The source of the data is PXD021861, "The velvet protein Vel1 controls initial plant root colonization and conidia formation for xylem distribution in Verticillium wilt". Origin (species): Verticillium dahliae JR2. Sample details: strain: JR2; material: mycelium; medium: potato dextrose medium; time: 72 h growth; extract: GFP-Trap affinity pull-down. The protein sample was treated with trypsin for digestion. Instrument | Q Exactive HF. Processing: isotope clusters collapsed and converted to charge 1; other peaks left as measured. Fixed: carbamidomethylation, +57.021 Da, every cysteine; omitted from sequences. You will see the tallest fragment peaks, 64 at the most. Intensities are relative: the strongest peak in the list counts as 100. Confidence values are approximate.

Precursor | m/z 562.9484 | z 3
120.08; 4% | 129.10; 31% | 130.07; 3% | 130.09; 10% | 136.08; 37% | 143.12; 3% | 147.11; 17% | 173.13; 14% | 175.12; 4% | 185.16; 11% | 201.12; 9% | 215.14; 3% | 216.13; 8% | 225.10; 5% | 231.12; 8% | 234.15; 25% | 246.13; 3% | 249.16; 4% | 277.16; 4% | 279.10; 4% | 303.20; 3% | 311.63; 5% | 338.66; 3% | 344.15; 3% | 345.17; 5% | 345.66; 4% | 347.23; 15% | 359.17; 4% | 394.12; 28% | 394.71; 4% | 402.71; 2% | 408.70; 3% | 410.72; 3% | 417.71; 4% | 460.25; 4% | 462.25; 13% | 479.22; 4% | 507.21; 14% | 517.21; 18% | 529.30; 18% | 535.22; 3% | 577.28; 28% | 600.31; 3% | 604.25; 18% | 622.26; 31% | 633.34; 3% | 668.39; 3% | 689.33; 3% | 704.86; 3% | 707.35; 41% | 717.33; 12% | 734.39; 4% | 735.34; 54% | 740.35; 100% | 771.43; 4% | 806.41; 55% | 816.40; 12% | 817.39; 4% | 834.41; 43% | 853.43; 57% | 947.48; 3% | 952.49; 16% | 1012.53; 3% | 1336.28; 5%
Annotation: y(1)+ 147.11, y(2)+ 234.15, y(3)+ 347.23, y(4)+ 462.25, y(5)+ 577.28, y(6)+ 740.35, y(7)+ 853.43, y(8)+ 952.49, b(5)+ 535.22, b(6)+ 622.26, b(6)++ 311.63, b(7)+ 735.34, b(8)+ 834.41, b(8)++ 417.71, b(9)+ 947.48, y(1)-H2O+ 129.10, y(1)-NH3+ 130.09, y(2)-H2O+ 216.13, b(5)-H2O+ 517.21, b(6)-H2O+ 604.25, b(7)-H2O+ 717.33, b(7)-H2O++ 359.17, b(8)-H2O+ 816.40, b(8)-NH3+ 817.39, b(8)-H2O++ 408.70, a(7)+ 707.35, a(8)+ 806.41, internal SL-CO 173.13, internal SL 201.12, internal HS 225.10, internal IY-CO 249.16, internal IY 277.16, internal YD 279.10, internal DDL 344.15, internal YDD 394.12, internal IYDD 507.21, immonium Y 136.08
Putative IDs: {"DN[Ammonia-loss]GKHSLVIYDDLSK": "likely"}